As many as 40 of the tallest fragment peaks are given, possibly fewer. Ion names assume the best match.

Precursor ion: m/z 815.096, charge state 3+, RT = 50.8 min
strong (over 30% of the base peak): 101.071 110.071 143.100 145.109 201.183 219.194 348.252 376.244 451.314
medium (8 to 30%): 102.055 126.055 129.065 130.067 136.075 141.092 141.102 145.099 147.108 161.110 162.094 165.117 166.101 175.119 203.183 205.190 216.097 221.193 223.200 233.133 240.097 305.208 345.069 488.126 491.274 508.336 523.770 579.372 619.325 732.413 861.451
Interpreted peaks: immonium Q 101.07; immonium E 102.06; int(GAS) 216.10; tag ion 305.21; a(1) 348.25; b(1) 376.24; y(1) 451.31; b(2) 491.27; y(2) 508.34; y(3) 579.37; b(3) 619.33; b(4) 732.41; b(5) 861.45
Proposed peptides:
1. (+304.21)-ADQLEQGASQFEQQAGK(+304.21) [0.99]
Source protein: Synaptobrevin (Syb, P18489); Protein positions: 83-99; Species: Drosophila melanogaster; Precursor neutral mass: 2442.266 Da

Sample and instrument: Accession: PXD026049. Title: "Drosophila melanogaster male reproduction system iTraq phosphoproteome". In terms of species, the sample is from Drosophila melanogaster. Recorded for this sample: material: male reproductive system (testis, accessory gland, ejaculatory duct, ejaculatory bulb); extract: TiO2 phosphopeptide enrichment; mixed conditions: Wolbachia wMel-infected and uninfected males, 3 replicates each. Proteins were proteolysed with trypsin. Fragmentation by HCD; spectra measured on Q Exactive HF.